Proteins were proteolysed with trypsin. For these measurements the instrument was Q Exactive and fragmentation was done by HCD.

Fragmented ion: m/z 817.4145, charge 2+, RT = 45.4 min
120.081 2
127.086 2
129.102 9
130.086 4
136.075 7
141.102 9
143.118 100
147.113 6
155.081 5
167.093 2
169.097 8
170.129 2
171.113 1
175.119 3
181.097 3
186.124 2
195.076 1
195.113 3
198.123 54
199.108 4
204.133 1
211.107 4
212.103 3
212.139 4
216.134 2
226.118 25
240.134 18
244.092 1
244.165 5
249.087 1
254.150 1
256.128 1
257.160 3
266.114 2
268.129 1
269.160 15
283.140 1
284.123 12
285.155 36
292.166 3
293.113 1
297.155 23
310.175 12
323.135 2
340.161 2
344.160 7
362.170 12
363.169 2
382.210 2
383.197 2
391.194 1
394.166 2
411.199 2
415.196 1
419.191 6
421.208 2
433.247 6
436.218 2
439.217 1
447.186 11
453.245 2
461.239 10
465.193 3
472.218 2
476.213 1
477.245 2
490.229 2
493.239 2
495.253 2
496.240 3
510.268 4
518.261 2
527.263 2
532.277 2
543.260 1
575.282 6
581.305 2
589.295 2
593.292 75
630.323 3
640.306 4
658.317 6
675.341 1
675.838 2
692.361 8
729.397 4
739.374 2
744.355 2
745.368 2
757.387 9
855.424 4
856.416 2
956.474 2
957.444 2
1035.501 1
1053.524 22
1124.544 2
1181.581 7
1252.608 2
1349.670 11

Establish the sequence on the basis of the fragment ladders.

A precursor at m/z 817.4145 with charge 2+ means a neutral mass of 1632.814 Da.

The y ions, taken from the C-terminus, build up from water plus a proton (19.018):
y1 147.113: +128.095 = K
y2 310.175: +163.062 = Y
y3 439.217: +129.042 = E
y4 496.240: +57.023 = G
y5 593.292: +97.052 = P
y6 692.361: +99.069 = V
y7 855.424: +163.063 = Y
y8 956.474: +101.050 = T
y9 1053.524: +97.050 = P
y? 1181.581: +128.057 = a gap that fits Q, or A + G (order open)
y? 1252.608: +71.027 = A
y? 1349.670: +97.062 = P
From the last y ion to the whole peptide (MH+): 284.15 = a gap that fits Q + R (order open)

For the b series, read from the N-terminus and start from a proton (1.007):
b1 171.113: +170.106 = L/I with the terminal +57.02
b2 285.155: +114.042 = N
b3 382.210: +97.055 = P
b4 453.245: +71.035 = A
b5 510.268: +57.023 = G
b6 581.305: +71.037 = A

The peptide that matches is [+57.0215]-INPAGAPTYVPGEYK, with a calculated mass of 1632.815 Da. Telling L from I takes more than these masses.

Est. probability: 85%
Fragment matches: 147.113 [y1]; 310.175 [y2]; 439.217 [y3]; 496.240 [y4]; 593.292 [y5]; 692.361 [y6]; 855.424 [y7]; 956.474 [y8]; 1053.524 [y9]; 527.263 [y9^2+]; 1181.581 [y11]; 1252.608 [y12]; 1349.670 [y13]; 675.341 [y13^2+]; 171.113 [b1]; 285.155 [b2]; 382.210 [b3]; 453.245 [b4]; 510.268 [b5]; 581.305 [b6]; 129.102 [y1-18]; 130.086 [y1-17]; 292.166 [y2-18]; 421.208 [y3-18]; 575.282 [y5-18]; 518.261 [y9-18^2+]; 268.129 [b2-17]; 436.218 [b4-17]; 493.239 [b5-17]; 143.118 [a1]; 257.160 [a2]; 127.086 [internal-PG-28]; 141.102 [internal-PA-28]; 155.081 [internal-PG]; 169.097 [internal-PA]; 181.097 [internal-PT-18]; 199.108 [internal-PT]; 212.103 [internal-NP]; 226.118 [internal-PAG]; 254.150 [internal-VPG]; 266.114 [internal-PGE-18]; 283.140 [internal-NPA]; 284.123 [internal-PGE]; 293.113 [internal-EY]; 297.155 [internal-PAGA]; 340.161 [internal-NPAG]; 344.160 [internal-PTY-18]; 362.170 [internal-PTY]; 447.186 [internal-PGEY]; 461.239 [internal-PTYV]; 495.253 [internal-PAGAPT]; 136.075 [immonium Y]; 675.838 [y13^2+ 13C]